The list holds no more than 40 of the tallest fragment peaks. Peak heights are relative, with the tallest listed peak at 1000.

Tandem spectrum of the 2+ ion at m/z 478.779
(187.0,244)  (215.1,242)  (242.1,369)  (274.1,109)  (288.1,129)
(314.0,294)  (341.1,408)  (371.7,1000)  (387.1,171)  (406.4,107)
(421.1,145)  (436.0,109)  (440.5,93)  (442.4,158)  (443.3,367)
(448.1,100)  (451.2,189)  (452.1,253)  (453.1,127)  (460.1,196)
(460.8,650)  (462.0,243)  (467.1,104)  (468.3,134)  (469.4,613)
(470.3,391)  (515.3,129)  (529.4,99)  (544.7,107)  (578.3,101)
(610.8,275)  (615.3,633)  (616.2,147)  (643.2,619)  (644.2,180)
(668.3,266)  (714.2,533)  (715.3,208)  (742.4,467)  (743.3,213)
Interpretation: DVVGAQLVR - secure, 99%
Theoretical neutral mass: 955.5451 Da
Backbone bonds with an ion: 5 of 8
Measured neutral mass: 955.543 Da
Peak identities:
a2 187.0
b2 215.1
y2 274.1
b3 314.0
y7²⁺ 371.7
y3 387.1
precursor-H2O²⁺ 469.4
y4 515.3
y6 643.2
y6 M+1 644.2
y7 742.4
y7 M+1 743.3

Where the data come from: Sample species: Pieris rapae rapae. Sample conditions: health: wild-caught adult male. Proteins were proteolysed with trypsin. The mass spectrometer used was Orbitrap Fusion Lumos, with CID as the fragmentation method. Fragment m/z values are accurate only to about 0.5.